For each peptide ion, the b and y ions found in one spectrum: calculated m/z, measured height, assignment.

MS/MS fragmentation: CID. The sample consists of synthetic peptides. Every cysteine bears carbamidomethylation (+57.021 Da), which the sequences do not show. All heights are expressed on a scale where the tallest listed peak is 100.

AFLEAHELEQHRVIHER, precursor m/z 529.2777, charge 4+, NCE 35
632.666	100.0 [y15^3]
594.971	10.4 [y14^3]
681.689	9.4 [y16^3]
551.957	5.2 [y13^3]
219.113	4.5 [b2]
520.756	2.6 [b9^2]
520.935	2.6 [b13^3]
723.384	1.3 [y11^2]
439.578	1.2 [y10^3]
332.197	0.7 [b3]
537.799	0.7 [y8^2]
658.863	0.7 [y10^2]
602.321	0.7 [y9^2]
827.432	0.6 [y13^2]
473.770	0.4 [y7^2]
647.331	0.4 [b16^3]
791.914	0.4 [y12^2]
175.119	0.4 [y1]
461.239	0.4 [b4]
358.869	0.3 [y8^3]
482.592	0.3 [y11^3]
558.630	0.3 [b14^3]
798.378	0.2 [b7]
441.220	0.2 [y3]
669.336	0.2 [b6]
554.305	0.2 [y4]
456.235	0.2 [b8^2]
405.241	0.2 [y6^2]
653.315	0.2 [b11^2]
653.373	0.2 [y5]
911.462	0.2 [b8]
399.693	0.1 [b7^2]
584.785	0.1 [b10^2]
218.462	0.1 [y5^3]
270.496	0.1 [y6^3]
1040.505	0.1 [b9]
316.182	0.1 [y7^3]
185.440	0.1 [y4^3]
837.442	0.1 [b14^2]
327.190	0.1 [y5^2]
604.316	0.1 [b15^3]
401.883	0.1 [y9^3]
891.953	0.1 [y14^2]
304.162	0.1 [y2]
335.171	0.1 [b6^2]
221.114	0.1 [y3^2]
152.584	0.1 [y2^2]
970.492	0.1 [b16^2]

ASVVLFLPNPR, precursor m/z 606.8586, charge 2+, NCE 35
483.267	100.0 [y4]
743.420	61.3 [y6]
730.450	49.9 [b7]
596.352	34.4 [y5]
470.297	23.4 [b5]
856.504	22.4 [y7]
357.213	9.0 [b4]
617.366	7.2 [b6]
941.545	5.3 [b9]
955.572	5.2 [y8]
272.172	3.9 [y2]
258.145	2.9 [b3]
386.215	2.6 [y3]
827.503	1.9 [b8]
478.290	1.8 [y8^2]
527.824	1.8 [y9^2]
571.340	1.4 [y10^2]
1038.598	0.3 [b10]
175.119	0.3 [y1]
372.214	0.2 [y6^2]
1054.641	0.1 [y9]
428.756	0.1 [y7^2]
298.679	0.1 [y5^2]

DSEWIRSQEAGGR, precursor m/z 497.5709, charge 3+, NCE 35
487.262	100.0 [y9^2]
430.720	86.9 [y8^2]
580.302	83.2 [y10^2]
644.823	53.7 [y11^2]
360.199	19.3 [y4]
489.242	18.8 [y5]
566.257	17.2 [b9^2]
518.188	16.3 [b4]
289.162	14.5 [y3]
631.272	13.9 [b5]
601.775	9.7 [b10^2]
332.109	9.5 [b3]
394.190	7.3 [b6^2]
704.332	6.2 [y7]
203.066	6.1 [b2]
352.670	5.2 [y7^2]
175.119	4.2 [y1]
437.706	3.9 [b7^2]
787.373	2.9 [b6]
630.286	2.5 [b11^2]
688.339	2.3 [y12^2]
617.300	1.9 [y6]
658.797	1.8 [b12^2]
1002.464	1.0 [b8]
232.140	0.9 [y2]
309.154	0.8 [y6^2]
245.124	0.7 [y5^2]
874.405	0.6 [b7]
180.603	0.5 [y4^2]
973.517	0.3 [y9]
860.433	0.3 [y8]
1131.506	0.1 [b9]

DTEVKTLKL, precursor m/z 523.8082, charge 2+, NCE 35
466.295	100.0 [y8^2]
701.492	52.7 [y6]
602.424	49.5 [y5]
787.420	44.9 [b7]
346.124	34.7 [b3]
830.535	30.6 [y7]
474.329	26.8 [y4]
445.193	25.3 [b4]
217.082	25.2 [b2]
458.261	25.2 [b8^2]
415.771	20.3 [y7^2]
260.197	19.4 [y2]
915.515	12.1 [b8]
674.336	8.3 [b6]
373.281	5.5 [y3]
351.250	3.4 [y6^2]
573.288	2.8 [b5]
301.715	1.2 [y5^2]
394.213	0.1 [b7^2]
931.582	0.1 [y8]

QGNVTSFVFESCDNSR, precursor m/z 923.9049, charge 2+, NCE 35
1014.395	100.0 [y8]
738.284	57.9 [y6]
867.326	51.3 [y7]
1113.463	43.3 [y9]
1347.563	35.1 [y11]
1448.611	28.3 [y12]
1260.531	24.1 [y10]
651.252	16.1 [y5]
833.415	14.2 [b8]
1109.526	14.0 [b10]
980.484	6.6 [b9]
734.347	6.5 [b7]
500.246	5.3 [b5]
376.194	5.0 [y3]
491.221	4.7 [y4]
831.365	4.4 [y14^2]
1471.616	4.2 [b13]
399.199	4.0 [b4]
1196.558	3.7 [b11]
1547.679	3.2 [y13]
859.876	2.5 [y15^2]
557.235	2.2 [y9^2]
300.130	1.9 [b3]
587.278	1.8 [b6]
507.701	1.7 [y8^2]
774.343	1.5 [y13^2]
1356.589	1.2 [b12]
1585.659	1.1 [b14]
1672.691	1.0 [b15]
1718.744	0.7 [y15]
262.151	0.7 [y2]
1661.722	0.5 [y14]
674.285	0.4 [y11^2]

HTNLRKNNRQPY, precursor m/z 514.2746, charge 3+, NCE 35
702.379	100.0 [y11^2]
651.855	84.5 [y10^2]
460.241	16.7 [y7^2]
279.134	10.8 [y2]
567.816	10.7 [b9^2]
631.845	9.7 [b10^2]
239.114	9.6 [b2]
594.833	7.2 [y9^2]
563.294	4.0 [y4]
677.337	3.6 [y5]
538.291	3.3 [y8^2]
919.474	2.1 [y7]
375.722	2.1 [b6^2]
182.081	2.0 [y1]
791.379	1.9 [y6]
407.193	1.7 [y3]
311.675	1.6 [b5^2]
353.157	1.0 [b3]
432.744	0.6 [b7^2]
750.437	0.4 [b6]
396.193	0.3 [y6^2]
978.523	0.2 [b8]
233.624	0.2 [b4^2]